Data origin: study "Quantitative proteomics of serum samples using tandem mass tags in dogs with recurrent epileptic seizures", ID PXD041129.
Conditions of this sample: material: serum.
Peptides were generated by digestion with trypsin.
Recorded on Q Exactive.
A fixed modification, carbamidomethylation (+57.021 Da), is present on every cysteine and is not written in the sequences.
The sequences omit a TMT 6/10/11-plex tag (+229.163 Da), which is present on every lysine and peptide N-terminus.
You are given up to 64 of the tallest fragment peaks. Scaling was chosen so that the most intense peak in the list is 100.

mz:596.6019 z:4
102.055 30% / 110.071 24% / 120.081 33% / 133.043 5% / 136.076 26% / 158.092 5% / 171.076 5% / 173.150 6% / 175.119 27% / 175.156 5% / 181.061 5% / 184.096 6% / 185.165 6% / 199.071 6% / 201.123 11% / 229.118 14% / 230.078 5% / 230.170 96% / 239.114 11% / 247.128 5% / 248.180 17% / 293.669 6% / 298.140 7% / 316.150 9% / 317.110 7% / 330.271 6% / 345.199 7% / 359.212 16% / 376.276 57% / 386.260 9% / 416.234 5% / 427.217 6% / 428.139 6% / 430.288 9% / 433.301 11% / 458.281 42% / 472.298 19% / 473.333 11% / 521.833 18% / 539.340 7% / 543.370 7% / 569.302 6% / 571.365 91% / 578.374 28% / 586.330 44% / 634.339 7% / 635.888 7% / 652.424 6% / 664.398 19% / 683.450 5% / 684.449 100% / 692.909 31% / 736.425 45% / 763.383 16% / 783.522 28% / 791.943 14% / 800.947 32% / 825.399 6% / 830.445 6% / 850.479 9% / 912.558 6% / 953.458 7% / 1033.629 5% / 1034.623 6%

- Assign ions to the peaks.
  175.12 y(1) | 586.33 y(6) | 293.67 y(6)++ | 472.30 y(7)++ | 521.83 y(8)++ | 578.37 y(9)++ | 635.89 y(10)++ | 664.40 y(11)++ | 692.91 y(12)++ | 736.43 y(13)++ | 800.95 y(14)++ | 850.48 y(15)++ | 359.21 b(1) | 458.28 b(2) | 571.37 b(3) | 684.45 b(4) | 783.52 b(5) | 912.56 b(6) | 158.09 y(1)-NH3 | 569.30 y(6)-NH3 | 791.94 y(14)-H2O++ | 430.29 a(2) | 543.37 a(3) | 201.12 int SL | 229.12 int VE | 230.08 int GGD | 298.14 int VES-H2O | 316.15 int VES | 317.11 int SGGD | 102.06 imm(E) | 230.17 intact tag

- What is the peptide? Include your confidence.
  1) EVLLVESGGDLVKPGGSLR (99%)

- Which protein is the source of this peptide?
  Ig-like domain-containing protein (A0A8C0NNC9), residues 20 to 38; the same sequence is also encoded elsewhere (other genes: 1).